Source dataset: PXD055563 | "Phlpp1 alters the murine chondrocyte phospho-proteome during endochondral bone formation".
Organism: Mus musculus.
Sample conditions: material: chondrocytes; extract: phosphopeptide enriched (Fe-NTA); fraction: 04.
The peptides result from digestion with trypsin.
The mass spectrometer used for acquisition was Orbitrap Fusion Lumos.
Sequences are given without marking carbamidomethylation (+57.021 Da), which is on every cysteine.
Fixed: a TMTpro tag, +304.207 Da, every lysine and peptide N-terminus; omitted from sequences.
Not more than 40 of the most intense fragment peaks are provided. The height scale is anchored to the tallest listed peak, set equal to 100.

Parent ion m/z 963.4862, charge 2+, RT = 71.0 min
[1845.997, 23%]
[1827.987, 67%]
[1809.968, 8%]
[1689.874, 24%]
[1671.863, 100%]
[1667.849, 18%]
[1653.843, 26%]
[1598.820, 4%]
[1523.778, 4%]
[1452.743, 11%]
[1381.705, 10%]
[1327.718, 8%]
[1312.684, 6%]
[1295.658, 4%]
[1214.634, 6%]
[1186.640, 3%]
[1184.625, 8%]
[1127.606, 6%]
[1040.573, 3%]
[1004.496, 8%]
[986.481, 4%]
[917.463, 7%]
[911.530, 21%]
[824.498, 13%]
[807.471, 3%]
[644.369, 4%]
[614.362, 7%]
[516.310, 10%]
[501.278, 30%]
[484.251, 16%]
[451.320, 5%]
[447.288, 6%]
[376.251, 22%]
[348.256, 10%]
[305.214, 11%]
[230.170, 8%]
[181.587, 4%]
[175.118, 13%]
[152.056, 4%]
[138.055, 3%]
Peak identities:
175.12	y1 +R
501.28	y4 +PTQ
614.36	y5 +L
824.50	y7 +PL
911.53	y8 +S
1040.57	y9 +E
1127.61	y10 +S
1184.63	y11 +G
1312.68	y12 +Q
376.25	b1 +A
447.29	b2 +A
484.25	y4-NH3
807.47	y7-NH3
1295.66	y12-NH3
1381.71	y13-H3PO4
1452.74	y14-H3PO4
516.31	b3-H3PO4
644.37	b4-H3PO4
917.46	b7-H3PO4
1004.50	b8-H3PO4
1214.63	b10-H3PO4
1327.72	b11-H3PO4
348.26	a1
305.21	tag ion
Best candidate: AAS(ph)QGSESPLLPTQR
Chance of being right: 99%
Formula: C72[13C]7H134N21[15N]2O30P
Error: -0.1 ppm
Bonds covered: 11 of 14
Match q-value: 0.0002
From protein: SH3 and PX domain-containing protein 2A (Sh3pxd2a, O89032)
Residues: 1027-1041
Protein's organism: Mus musculus
Residues whose order the peaks leave open: P9-L10, P12-Q14